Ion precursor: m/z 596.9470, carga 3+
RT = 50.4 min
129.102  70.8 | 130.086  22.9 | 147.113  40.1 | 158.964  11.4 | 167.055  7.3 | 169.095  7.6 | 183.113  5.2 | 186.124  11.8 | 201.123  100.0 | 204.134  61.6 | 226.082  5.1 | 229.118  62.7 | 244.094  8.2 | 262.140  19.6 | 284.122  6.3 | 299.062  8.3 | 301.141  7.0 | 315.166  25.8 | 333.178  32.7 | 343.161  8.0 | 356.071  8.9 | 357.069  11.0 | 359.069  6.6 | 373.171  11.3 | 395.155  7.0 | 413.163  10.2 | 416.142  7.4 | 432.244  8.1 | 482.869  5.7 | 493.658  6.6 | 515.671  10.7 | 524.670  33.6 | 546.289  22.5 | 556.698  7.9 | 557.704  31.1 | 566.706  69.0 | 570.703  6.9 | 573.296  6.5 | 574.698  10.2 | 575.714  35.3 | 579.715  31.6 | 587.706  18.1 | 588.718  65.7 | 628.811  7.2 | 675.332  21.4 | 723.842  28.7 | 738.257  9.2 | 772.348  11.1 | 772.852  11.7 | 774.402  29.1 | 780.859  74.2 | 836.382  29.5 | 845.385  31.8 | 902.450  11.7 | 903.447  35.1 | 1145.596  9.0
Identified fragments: y(1) +K (147.113), y(2) +G (204.134), y(3) +E (333.178), y(4) +V (432.244), y(5) +N (546.289), y(6) +E (675.332), y(7) +V (774.402), y(8) +Q[Deamidated] (903.447), y(10) +NK (1145.596), y(10)²⁺ (573.296), y(13)²⁺ +GDE (723.842), y(14)²⁺ +N (780.859), y(15)²⁺ +E (845.385), b(2) +VE (229.118), b(3) +N (343.161), y(1)-H2O (129.102), y(1)-NH3 (130.086), y(2)-H2O (186.124), y(11)-H2O²⁺ (628.811), y(14)-NH3²⁺ (772.348), y(15)-H2O²⁺ (836.382), a(2) (201.123), a(3) (315.166), internal-EN-H2O (226.082), internal-EN (244.094), internal-ENGD (416.142), y(14)-NH3²⁺ isotope (772.852)
Interpretation: VENGDENKQ[Deamidated]VENVEGK 0.80; or VENGDEN[Deamidated]KQVENVEGK 0.15
The peaks do not settle the modification site.
Precursor neutral mass: 1787.819 Da

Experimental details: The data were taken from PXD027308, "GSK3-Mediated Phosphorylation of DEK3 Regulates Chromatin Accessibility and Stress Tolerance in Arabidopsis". The material is from Arabidopsis thaliana. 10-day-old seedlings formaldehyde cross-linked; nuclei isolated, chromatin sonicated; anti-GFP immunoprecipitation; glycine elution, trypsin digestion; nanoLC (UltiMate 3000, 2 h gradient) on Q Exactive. Conditions of this sample: material: seedling nuclei; time: 10 days old; treatment: GFP immunoprecipitation; extract: anti-GFP pull-down of cross-linked nuclear extract. The proteins had been digested by trypsin. Instrument: Q Exactive (fragmentation by HCD).